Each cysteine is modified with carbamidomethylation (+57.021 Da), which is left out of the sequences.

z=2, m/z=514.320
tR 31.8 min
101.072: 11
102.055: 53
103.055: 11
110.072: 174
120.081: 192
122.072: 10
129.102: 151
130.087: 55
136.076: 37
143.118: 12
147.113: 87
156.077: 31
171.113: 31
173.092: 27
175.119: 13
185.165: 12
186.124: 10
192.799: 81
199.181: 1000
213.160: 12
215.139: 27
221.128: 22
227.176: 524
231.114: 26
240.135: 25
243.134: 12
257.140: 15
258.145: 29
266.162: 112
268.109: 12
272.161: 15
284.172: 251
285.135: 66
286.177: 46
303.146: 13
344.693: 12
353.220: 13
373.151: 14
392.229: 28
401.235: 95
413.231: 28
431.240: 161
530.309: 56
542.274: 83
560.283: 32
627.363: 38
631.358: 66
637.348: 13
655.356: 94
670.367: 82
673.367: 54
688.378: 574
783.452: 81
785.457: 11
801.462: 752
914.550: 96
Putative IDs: {"LLIGTVFHK": 0.70, "ILIGTVFHK": 0.30}
Precursor neutral mass: 1026.625 Da
Fragment annotation under the best match: 199.18 a2, 801.46 y7, 688.38 y6, 227.18 b2, 284.17 y2, 120.08 immonium F, 110.07 immonium H, 431.24 y3, 129.10 y1-H2O, 266.16 y2-H2O, 914.55 y8, 401.24 y7 2+, 147.11 y1, 670.37 y6-H2O, 783.45 y7-H2O, 285.14 FH internal, 631.36 y5, 530.31 y4, 130.09 y1-NH3, 171.11 IG internal, 258.15 GTV internal, 392.23 y7-H2O 2+, 413.23 y3-H2O, 240.14 GTV-H2O internal, 272.16 IGT internal, 257.14 FH-CO internal, 143.12 IG-CO internal, 344.69 y6 2+

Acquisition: Sample from Homo sapiens. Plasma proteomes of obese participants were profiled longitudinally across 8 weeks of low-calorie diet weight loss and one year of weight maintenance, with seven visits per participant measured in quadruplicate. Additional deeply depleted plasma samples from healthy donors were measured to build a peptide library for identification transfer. Sample details: material: blood plasma; clinical group: obesity; extract: undepleted plasma digest. Protease for the digest: trypsin. Spectra were acquired by HCD fragmentation.